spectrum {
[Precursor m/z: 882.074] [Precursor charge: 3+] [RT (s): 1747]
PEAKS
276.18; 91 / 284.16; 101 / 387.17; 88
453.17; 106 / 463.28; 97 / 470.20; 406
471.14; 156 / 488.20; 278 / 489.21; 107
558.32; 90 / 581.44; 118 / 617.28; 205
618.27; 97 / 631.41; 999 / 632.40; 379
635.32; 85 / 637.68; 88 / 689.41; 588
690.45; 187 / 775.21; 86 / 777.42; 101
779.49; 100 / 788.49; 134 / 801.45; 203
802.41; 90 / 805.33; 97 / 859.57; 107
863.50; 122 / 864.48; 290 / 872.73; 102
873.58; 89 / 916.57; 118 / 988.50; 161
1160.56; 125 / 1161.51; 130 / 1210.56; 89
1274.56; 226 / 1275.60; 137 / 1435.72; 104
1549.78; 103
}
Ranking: {"LGYSHPVEM[Oxidation]EDPEGVEAVPETNTK": "90%"}
Formula: C113H174N28O43S
Monoisotopic mass: 2643.2010 Da
Cleavages seen: 8 of 23
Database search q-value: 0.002
Neutral mass: 2643.200 Da
Termini: one end was not made by the enzyme
Annotation: y4 = 463.28 | b5 = 558.32 | y12²⁺ or b11²⁺ = 637.68 | y6 = 689.41 | y6 13C = 690.45 | b14²⁺ = 779.49 | y7 = 788.49 | y8 = 859.57 | y9 = 988.50 | b11 = 1274.56 | b11 13C = 1275.60

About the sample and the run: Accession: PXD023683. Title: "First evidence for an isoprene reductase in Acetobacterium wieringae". Sample details: organism: enrichment culture (Acetobacterium wieringae and Comamonas sp.); material: cells; medium: H2/bicarbonate minimal medium; treatment: isoprene; time: 10 days. Digestion: trypsin. Fragmentation was carried out by HCD, with Orbitrap Fusion Lumos as the instrument. MS2 resolution: low (0.5 m/z tolerance).